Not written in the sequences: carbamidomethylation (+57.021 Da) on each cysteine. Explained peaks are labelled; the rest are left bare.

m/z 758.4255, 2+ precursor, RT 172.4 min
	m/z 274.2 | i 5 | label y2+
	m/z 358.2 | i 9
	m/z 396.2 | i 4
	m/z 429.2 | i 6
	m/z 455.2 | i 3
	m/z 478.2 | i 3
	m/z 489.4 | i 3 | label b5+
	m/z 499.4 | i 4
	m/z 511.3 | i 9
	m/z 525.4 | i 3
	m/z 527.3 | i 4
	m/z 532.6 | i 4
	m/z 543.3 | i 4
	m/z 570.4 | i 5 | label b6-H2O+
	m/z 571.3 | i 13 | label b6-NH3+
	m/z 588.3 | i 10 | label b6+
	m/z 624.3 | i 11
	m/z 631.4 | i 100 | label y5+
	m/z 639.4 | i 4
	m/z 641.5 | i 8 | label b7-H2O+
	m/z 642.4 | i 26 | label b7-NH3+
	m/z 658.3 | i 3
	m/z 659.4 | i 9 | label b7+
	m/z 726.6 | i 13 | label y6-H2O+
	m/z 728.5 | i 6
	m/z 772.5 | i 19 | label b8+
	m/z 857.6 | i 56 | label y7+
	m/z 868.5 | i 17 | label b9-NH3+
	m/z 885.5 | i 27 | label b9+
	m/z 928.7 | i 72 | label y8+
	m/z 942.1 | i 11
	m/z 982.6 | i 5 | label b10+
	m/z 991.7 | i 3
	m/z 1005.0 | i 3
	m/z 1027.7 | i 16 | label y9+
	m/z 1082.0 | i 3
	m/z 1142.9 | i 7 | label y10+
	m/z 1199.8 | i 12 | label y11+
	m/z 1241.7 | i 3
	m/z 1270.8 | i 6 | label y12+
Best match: MNAGDVAILPFLVR (confidence 99%)
Mods: none
Calculated monoisotopic mass: 1514.8279 Da
Precursor mass error: +5.6 ppm
Intensity explained: 81%
Bond coverage: 10 of 13
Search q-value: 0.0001
Observed mass: 1514.836 Da
Order not shown by the fragments: M1-N2, F11-L12, V13-R14

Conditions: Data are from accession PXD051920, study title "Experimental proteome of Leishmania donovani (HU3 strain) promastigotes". Species of origin: Leishmania donovani. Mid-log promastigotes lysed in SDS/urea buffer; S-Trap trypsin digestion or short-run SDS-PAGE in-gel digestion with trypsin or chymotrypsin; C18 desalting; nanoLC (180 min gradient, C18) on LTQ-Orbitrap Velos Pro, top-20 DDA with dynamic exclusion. The sample: strain: HU3; material: promastigote cells; time: mid-logarithmic growth phase; medium: RPMI with 10% fetal bovine serum and hemin. Proteins were subjected to digestion with trypsin. Spectra from LTQ Orbitrap Velos. The fragment scans are low resolution (about ±0.5 m/z).